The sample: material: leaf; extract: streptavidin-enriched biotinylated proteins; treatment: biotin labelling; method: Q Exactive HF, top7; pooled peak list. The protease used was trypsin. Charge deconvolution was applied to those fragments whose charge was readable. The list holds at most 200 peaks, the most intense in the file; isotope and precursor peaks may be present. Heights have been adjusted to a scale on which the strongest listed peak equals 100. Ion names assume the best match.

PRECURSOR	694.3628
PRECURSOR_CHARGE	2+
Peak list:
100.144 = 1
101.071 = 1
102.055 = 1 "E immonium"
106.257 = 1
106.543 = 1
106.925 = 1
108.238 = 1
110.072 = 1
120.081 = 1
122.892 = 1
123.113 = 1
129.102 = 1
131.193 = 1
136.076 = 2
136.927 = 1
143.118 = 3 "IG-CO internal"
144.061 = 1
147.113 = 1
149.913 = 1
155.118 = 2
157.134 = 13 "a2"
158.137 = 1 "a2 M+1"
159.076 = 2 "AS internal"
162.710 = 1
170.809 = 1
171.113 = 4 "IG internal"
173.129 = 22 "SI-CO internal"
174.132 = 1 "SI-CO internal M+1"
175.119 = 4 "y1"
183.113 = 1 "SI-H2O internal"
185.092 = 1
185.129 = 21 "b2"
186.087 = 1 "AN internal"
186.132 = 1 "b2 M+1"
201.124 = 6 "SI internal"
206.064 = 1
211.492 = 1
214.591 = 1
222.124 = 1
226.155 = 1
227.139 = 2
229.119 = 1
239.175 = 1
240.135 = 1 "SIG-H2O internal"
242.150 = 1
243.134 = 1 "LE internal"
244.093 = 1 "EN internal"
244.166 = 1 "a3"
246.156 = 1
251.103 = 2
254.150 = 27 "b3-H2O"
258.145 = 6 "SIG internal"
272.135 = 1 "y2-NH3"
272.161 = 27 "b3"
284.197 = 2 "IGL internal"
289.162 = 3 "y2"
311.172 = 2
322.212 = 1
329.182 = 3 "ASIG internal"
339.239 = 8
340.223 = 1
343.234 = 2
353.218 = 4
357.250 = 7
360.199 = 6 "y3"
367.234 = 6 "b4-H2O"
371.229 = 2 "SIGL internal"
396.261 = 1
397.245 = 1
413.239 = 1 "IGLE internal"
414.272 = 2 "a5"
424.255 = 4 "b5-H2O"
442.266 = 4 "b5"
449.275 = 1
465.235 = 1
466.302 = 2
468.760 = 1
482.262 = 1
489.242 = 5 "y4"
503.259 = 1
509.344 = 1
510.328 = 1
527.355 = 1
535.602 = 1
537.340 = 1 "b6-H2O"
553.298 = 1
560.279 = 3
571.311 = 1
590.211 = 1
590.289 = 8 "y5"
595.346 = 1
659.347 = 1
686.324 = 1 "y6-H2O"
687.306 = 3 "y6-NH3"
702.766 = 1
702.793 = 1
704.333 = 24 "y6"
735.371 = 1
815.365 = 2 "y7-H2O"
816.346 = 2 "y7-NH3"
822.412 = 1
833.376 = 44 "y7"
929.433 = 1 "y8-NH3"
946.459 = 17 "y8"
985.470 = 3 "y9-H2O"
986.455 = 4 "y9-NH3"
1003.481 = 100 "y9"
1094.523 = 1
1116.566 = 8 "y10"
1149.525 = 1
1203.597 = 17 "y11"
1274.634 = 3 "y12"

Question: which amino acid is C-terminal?
R, that is, arginine.

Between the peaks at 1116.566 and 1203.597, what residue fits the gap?
The match is serine (S): gap 87.031, residue mass 87.032.

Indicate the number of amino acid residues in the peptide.
Residues: 13.

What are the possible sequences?
LASIGLENTEANR - confident, 99%

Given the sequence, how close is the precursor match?
Taking 694.3624 as the calculated m/z, the error equals +0.5 ppm.

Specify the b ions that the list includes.
b2, b3 and b5.